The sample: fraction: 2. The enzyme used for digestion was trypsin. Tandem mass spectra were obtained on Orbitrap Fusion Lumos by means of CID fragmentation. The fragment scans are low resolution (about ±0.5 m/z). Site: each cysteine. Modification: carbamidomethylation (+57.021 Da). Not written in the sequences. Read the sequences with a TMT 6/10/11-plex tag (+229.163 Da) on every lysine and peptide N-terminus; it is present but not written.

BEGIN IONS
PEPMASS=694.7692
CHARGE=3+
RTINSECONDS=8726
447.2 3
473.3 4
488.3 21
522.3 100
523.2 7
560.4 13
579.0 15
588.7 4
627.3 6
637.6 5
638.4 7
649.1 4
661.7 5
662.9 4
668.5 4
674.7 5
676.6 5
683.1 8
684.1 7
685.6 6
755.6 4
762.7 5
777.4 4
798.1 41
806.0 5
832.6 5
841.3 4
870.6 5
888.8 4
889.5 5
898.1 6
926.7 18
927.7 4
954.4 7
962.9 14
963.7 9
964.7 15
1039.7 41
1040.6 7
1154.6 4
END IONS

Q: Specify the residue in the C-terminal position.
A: Arginine (R).

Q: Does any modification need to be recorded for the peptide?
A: None to report.

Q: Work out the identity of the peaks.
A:
488.3 y4
522.3 b5++
579.0 b6++
798.1 b10++
806.0 y12++
870.6 y13++
898.1 b12++
926.7 y8
927.7 y8 isotope
1039.7 y9
1040.6 y9 isotope
1154.6 y10

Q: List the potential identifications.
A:
#1 IEKVDLPLIDSLIR: 99%

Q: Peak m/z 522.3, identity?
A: The ion b5++ gives the peak at m/z 522.3; it corresponds to the first 5 residues (IEKVD), charge 2+.

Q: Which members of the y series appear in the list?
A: y4, y8, y9, y10, y12 and y13.

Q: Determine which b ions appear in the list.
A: b5, b6, b10 and b12.

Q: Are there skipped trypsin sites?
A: Yes, 1; the enzyme did not cut after K3.